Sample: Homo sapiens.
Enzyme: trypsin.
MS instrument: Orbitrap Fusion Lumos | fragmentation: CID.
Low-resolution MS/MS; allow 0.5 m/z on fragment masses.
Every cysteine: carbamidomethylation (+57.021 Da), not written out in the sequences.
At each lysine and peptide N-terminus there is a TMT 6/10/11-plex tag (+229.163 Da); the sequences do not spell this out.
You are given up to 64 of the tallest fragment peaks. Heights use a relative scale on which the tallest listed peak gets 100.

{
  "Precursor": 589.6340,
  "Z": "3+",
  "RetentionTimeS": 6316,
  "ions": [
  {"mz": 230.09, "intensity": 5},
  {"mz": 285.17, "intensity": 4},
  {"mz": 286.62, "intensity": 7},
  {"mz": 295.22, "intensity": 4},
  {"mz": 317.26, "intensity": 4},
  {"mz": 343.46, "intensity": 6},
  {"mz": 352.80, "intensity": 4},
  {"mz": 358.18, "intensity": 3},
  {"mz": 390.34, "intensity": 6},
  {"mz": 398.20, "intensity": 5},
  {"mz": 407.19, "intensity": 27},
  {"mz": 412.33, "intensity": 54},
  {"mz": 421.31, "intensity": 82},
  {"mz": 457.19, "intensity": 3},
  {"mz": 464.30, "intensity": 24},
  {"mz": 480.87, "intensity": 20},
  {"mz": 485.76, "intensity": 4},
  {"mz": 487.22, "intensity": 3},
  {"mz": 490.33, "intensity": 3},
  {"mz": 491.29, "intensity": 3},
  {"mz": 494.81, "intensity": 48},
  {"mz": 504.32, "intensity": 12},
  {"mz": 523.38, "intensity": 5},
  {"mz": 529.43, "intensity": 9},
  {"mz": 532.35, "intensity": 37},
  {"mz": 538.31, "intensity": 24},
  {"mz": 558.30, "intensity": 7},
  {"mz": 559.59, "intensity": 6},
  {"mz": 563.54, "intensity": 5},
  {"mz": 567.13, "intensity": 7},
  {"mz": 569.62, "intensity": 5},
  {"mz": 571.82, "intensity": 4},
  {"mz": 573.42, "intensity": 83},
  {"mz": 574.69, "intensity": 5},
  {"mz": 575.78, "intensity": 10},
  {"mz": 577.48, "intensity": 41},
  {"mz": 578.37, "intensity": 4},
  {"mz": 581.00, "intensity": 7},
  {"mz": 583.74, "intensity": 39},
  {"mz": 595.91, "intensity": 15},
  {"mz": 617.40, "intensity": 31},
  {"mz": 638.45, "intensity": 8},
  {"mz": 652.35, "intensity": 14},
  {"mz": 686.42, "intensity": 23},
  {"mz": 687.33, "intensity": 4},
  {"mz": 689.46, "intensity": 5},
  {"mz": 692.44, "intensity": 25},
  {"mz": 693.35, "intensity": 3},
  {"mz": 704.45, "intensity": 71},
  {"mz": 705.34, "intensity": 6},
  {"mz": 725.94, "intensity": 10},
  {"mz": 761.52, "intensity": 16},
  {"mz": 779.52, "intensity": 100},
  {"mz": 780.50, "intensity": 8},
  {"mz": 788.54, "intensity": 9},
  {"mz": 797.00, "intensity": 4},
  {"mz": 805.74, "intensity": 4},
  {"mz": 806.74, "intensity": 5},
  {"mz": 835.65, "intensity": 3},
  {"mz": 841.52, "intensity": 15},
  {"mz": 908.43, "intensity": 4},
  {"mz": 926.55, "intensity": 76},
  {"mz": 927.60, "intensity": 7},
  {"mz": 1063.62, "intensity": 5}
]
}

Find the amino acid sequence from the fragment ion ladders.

Neutral precursor mass: 1765.880 Da, from m/z 589.6340 at charge 3+.

Reading the y ions from the C-terminus, with water plus a proton (19.018) as the start:
y? 317.26: +298.24 = a gap, left open
y? 464.30: +147.04 = F
y? 577.48: +113.18 = L/I
y? 692.44: +114.96 = D
y? 779.52: +87.08 = S
y? 926.55: +147.03 = F
y? 1063.62: +137.07 = H
Going from the last y ion to the whole peptide (MH+): 703.27 = a gap, left open

The b ladder begins at 1.007 (a proton) and is read from the N-terminus:
b2 504.32: +503.31 = tentatively C(+57.02) + N, or H + H, after taking off the terminal +229.16, order unknown
b3 617.40: +113.08 = L/I
b4 704.45: +87.05 = S
b5 841.52: +137.07 = H

Result: <gap 503.31>LSHFSDLF<gap 298.24>, incomplete where a mass is shown. Leu and Ile weigh the same, so both are written L.

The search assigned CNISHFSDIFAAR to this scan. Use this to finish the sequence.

Gap 503.31 -> [TMT6plex]-C[Carbamidomethyl]N (503.237)
Gap 298.24 -> AAR (298.175)
The peptide's calculated mass is 1765.877 Da.

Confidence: 99%
Interpreted peaks: y3 +AAR = 317.26, y4 +F = 464.30, y5 +I = 577.48, y6 +D = 692.44, y7 +S = 779.52, y8 +F = 926.55, y9 +H = 1063.62, y9^2 = 532.35, y10^2 +S = 575.78, y12^2 +NI = 689.46, b2 +CN = 504.32, b3 +I = 617.40, b4 +S = 704.45, b5 +H = 841.52, b5^2 = 421.31, b6^2 +F = 494.81, b7^2 +S = 538.31, b8^2 +D = 595.91, b9^2 +I = 652.35, b10^2 +F = 725.94, b12^2 +AA = 797.00, b4-18 = 686.42, b7-18^2 = 529.43, b11^2 or y7-18 = 761.52, precursor-18^3 = 583.74, y5 M+1 = 578.37, y6 M+1 = 693.35, b4 M+1 = 705.34, y7 M+1 = 780.50, y8 M+1 = 927.60